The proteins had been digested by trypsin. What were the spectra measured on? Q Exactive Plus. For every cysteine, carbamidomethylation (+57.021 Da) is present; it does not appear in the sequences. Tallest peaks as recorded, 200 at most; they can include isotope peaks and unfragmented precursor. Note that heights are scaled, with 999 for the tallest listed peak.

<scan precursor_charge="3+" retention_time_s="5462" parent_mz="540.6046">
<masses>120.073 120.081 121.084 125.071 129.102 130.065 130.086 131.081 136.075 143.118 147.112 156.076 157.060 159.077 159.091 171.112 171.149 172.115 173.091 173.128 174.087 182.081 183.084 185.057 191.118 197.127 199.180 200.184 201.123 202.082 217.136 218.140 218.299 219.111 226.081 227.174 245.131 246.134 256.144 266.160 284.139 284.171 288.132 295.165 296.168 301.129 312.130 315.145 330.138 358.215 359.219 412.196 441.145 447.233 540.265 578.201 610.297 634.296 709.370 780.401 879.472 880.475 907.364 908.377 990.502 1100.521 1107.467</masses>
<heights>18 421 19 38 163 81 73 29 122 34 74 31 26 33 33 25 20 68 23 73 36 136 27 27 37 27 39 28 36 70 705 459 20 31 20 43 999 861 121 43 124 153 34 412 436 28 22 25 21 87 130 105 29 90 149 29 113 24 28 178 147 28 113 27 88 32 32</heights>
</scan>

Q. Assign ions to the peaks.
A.
ion	m/z
y1 +K	147.11
y2 +H	284.17
y3 +Y	447.23
y4 +Y	610.30
y5 +V	709.37
y6 +A	780.40
y7 +V	879.47
b2 +NS	202.08
b3 +Q	330.14
y1-H2O	129.10
y1-NH3	130.09
y2-H2O	266.16
y8-NH3	990.50
b2-NH3	185.06
b3-H2O	312.13
a2	174.09
internal QPW	412.20
imm(Y)	136.08
imm(W)	159.09
y7 iso1	880.48

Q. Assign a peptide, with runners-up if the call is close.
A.
1. NSQPWQVAVYYHK: confident

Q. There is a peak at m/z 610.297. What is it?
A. Ion y4 is the peak at m/z 610.297: the last 4 residues (YYHK), charge 1+.